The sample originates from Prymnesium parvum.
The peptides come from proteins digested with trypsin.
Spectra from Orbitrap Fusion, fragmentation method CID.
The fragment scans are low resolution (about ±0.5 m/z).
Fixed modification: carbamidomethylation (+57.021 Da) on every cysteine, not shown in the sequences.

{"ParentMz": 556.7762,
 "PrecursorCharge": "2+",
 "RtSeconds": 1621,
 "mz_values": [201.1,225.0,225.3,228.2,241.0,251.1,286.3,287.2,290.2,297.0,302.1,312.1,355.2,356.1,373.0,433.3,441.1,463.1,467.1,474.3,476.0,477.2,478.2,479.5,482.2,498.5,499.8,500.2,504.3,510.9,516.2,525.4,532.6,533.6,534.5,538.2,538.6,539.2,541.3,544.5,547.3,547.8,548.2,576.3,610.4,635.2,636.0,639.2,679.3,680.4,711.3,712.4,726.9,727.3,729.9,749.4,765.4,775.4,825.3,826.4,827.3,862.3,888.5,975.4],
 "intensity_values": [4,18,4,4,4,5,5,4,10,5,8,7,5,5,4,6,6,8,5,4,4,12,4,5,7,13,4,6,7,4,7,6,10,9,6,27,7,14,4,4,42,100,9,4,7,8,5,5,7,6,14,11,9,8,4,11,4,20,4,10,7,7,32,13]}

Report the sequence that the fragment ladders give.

A precursor at m/z 556.7762 with charge 2+ means a neutral mass of 1111.538 Da.

Starting from water plus a proton (19.018), the y series reads from the C-terminus:
y(n) 474.3: +455.3 = a gap (residues unknown)
y(n) 775.4: +301.1 = maybe D + W; order not shown
y(n) 888.5: +113.1 = L/I
y(n) 975.4: +86.9 = S
Step from the final y ion to the whole peptide (MH+): 137.1 = H

From the N-terminus, the b series, with one proton (1.007) as its origin:
b2 225.0: +224.0 = maybe H + S; order not shown
b4 467.1: +242.1 = maybe E + L/I, or K/Q + N; order not shown
b5 538.2: +71.1 = A
b6 639.2: +101.0 = T
The last b ion falls 455.3 short of MH+ minus water, which corresponds to a gap (residues unknown)

From b 467.1, y 775.4 and the neutral mass: 128.9 = E

Partial sequence: HSLEAT<gap 455.3>. Leu and Ile weigh the same, so both are written L.

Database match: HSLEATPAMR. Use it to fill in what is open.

455.3 Da is PAMR, whose residues add up to 455.231.
Peptide mass: 1111.544 Da (calculated).

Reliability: 0.99
Fragment annotation:
225.0,b2+
467.1,b4+
474.3,y4+
538.2,b5+
547.8,prec-H2O++
639.2,b6+
775.4,y7+
888.5,y8+
975.4,y9+